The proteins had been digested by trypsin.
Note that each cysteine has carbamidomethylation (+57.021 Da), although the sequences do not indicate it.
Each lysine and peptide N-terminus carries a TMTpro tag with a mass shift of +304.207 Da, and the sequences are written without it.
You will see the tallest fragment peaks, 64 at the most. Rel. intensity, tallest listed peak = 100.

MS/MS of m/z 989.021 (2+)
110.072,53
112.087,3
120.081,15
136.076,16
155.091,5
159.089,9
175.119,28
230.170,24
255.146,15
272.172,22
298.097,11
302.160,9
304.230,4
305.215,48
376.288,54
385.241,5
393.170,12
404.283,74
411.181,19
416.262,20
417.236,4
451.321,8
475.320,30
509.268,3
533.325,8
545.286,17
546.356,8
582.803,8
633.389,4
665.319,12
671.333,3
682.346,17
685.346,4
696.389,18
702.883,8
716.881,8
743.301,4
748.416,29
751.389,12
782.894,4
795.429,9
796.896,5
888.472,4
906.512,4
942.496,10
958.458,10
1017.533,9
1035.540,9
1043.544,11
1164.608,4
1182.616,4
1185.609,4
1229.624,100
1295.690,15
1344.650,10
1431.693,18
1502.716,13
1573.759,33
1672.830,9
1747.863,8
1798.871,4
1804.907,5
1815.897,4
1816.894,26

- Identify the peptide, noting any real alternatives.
    VAASDWTFLHCLPR 0.99

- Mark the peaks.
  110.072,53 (immonium H)
112.087,3 (immonium R-NH3)
120.081,15 (immonium F)
136.076,16 (?)
155.091,5 (?)
159.089,9 (immonium W)
175.119,28 (y(1))
230.170,24 (?)
255.146,15 (y(2)-NH3)
272.172,22 (y(2))
298.097,11 (int(HC))
302.160,9 (?)
304.230,4 (?)
305.215,48 (cleaved tag)
376.288,54 (a(1))
385.241,5 (?)
393.170,12 (?)
404.283,74 (b(1))
411.181,19 (int(LHC))
416.262,20 (?)
417.236,4 (?)
451.321,8 (?)
475.320,30 (b(2))
509.268,3 (?)
533.325,8 (?)
545.286,17 (y(4))
546.356,8 (b(3))
582.803,8 (?)
633.389,4 (b(4))
665.319,12 (y(5)-NH3)
671.333,3 (?)
682.346,17 (y(5))
685.346,4 (?)
696.389,18 (?)
702.883,8 (?)
716.881,8 (b(10) 2+)
743.301,4 (?)
748.416,29 (b(5))
751.389,12 (?)
782.894,4 (?)
795.429,9 (y(6))
796.896,5 (b(11) 2+)
888.472,4 (?)
906.512,4 (?)
942.496,10 (y(7))
958.458,10 (?)
1017.533,9 (b(7)-H2O)
1035.540,9 (b(7))
1043.544,11 (y(8))
1164.608,4 (b(8)-H2O)
1182.616,4 (b(8))
1185.609,4 (?)
1229.624,100 (y(9))
1295.690,15 (b(9))
1344.650,10 (y(10))
1431.693,18 (y(11))
1502.716,13 (y(12))
1573.759,33 (y(13))
1672.830,9 (?)
1747.863,8 (?)
1798.871,4 (?)
1804.907,5 (?)
1815.897,4 (?)
1816.894,26 (?)

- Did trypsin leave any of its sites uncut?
  None present.

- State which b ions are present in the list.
  b1, b2, b3, b4, b5, b7, b8, b9, b10 and b11.

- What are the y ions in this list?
  y1, y2, y4, y5, y6, y7, y8, y9, y10, y11, y12 and y13.

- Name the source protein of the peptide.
  Ornithine transcarbamylase, mitochondrial (OTC, P00480), residues 293 to 306.